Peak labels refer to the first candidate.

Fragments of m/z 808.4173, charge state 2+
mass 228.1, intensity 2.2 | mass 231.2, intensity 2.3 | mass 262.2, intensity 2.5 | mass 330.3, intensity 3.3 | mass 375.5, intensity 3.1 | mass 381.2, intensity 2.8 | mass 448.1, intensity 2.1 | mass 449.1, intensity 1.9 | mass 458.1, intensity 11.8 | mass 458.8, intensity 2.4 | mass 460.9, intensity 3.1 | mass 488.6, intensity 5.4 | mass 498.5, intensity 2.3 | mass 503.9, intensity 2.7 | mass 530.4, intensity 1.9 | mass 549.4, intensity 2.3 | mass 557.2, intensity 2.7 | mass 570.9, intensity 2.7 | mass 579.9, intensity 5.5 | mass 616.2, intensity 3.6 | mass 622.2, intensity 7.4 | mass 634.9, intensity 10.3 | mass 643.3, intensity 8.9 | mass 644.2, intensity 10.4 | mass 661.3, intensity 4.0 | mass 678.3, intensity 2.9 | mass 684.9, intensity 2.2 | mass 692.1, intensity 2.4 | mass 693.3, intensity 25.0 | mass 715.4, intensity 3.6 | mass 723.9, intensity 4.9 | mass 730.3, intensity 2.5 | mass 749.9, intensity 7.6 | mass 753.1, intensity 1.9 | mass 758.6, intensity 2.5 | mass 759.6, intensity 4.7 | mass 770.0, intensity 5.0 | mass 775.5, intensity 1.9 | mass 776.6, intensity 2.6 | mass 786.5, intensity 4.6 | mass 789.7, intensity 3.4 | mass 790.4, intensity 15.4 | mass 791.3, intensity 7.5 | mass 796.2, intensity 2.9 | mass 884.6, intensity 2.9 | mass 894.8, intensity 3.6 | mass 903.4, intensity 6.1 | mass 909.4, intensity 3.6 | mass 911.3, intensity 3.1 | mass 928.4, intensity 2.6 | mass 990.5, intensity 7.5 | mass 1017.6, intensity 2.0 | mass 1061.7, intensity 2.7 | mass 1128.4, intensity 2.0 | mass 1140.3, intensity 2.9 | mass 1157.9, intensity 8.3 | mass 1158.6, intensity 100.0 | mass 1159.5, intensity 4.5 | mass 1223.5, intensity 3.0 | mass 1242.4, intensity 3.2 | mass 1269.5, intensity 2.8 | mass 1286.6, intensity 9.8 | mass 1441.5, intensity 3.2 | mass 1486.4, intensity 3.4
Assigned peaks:
  1158.6 y11
  693.3 y13^2
  458.1 b4
  644.2 y12^2
  634.9 y12-H2O^2
  1286.6 y12
  990.5 y9
  903.4 y8
  579.9 y11^2
  786.5 y7-H2O
  1159.5 y11 iso1
  909.4 b9-NH3
  330.3 b3
  1441.5 b14
  1223.5 b12-H2O
  262.2 y2
  231.2 b2
  1128.4 b11
Suggested sequence: TEVQPASVNSDLLSR
Posterior probability: 99%
Modifications: none
Error: -0.8 ppm
Intensity explained: 55%
Source protein: Os12g0538900 protein (Os12g0538900, B9GDJ7)
Precursor neutral mass: 1614.820 Da
Residues the ladder does not order: T1-E2, P5-A6, V8-D11

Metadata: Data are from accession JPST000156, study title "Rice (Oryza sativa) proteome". Source species: Oryza sativa. Experimental condition: material: undifferentiated cultured cells; extract: tryptic digest; fraction: SCX fraction 1. Protease for the digest: trypsin. The instrument in this experiment was LTQ Orbitrap. Fragment tolerance: 0.5 m/z.